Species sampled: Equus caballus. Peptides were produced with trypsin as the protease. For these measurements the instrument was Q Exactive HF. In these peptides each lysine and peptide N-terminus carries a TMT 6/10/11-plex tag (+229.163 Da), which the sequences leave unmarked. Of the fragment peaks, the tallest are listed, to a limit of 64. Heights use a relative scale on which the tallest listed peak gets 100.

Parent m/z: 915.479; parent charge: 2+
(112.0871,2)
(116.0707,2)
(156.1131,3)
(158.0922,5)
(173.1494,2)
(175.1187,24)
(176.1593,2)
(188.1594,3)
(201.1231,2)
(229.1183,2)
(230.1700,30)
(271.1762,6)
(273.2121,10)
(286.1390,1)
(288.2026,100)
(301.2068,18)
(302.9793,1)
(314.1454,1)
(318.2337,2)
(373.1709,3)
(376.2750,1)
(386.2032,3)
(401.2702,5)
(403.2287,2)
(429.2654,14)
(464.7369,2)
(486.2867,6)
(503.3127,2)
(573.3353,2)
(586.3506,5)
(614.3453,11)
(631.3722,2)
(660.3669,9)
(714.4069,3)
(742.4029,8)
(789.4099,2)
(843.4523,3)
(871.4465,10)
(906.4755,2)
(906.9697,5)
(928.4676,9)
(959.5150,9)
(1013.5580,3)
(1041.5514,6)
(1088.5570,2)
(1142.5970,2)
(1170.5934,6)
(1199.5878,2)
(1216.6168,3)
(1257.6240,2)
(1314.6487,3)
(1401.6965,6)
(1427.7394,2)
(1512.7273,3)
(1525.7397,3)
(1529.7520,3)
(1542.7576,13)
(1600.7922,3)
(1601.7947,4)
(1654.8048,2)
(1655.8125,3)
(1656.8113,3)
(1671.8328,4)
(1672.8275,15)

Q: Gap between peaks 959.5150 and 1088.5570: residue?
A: The match is glutamate (E): gap 129.0420, residue mass 129.0426.

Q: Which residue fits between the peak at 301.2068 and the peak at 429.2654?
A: The interval measures 128.0586 and matches glutamine (Q), residue mass 128.0586.

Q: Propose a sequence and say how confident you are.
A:
  AQGQQEGLESGLDLR, secure

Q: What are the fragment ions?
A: 112.0871 = immonium R-NH3; 158.0922 = y1-NH3; 175.1187 = y1; 201.1231 = LD-CO internal; 229.1183 = LD internal; 230.1700 = intact tag; 271.1762 = y2-NH3; 273.2121 = a1; 286.1390 = GLD internal; 288.2026 = y2; 301.2068 = b1; 314.1454 = QGQ internal; 373.1709 = SGLD internal; 386.2032 = y3-NH3; 401.2702 = a2; 403.2287 = y3; 429.2654 = b2; 486.2867 = b3; 573.3353 = y5; 586.3506 = a4; 614.3453 = b4; 660.3669 = y6; 714.4069 = a5; 742.4029 = b5; 789.4099 = y7; 843.4523 = a6; 871.4465 = b6; 906.4755 = precursor-H2O++; 906.9697 = precursor-NH3++; 928.4676 = b7; 959.5150 = y9; 1013.5580 = a8; 1041.5514 = b8; 1088.5570 = y10; 1142.5970 = a9; 1170.5934 = b9; 1199.5878 = y11-NH3; 1216.6168 = y11; 1257.6240 = b10; 1314.6487 = b11; 1401.6965 = y13; 1427.7394 = b12; 1512.7273 = y14-NH3; 1525.7397 = b13-NH3; 1529.7520 = y14; 1542.7576 = b13

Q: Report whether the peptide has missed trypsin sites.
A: There are none.

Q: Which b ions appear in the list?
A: b1, b2, b3, b4, b5, b6, b7, b8, b9, b10, b11, b12 and b13.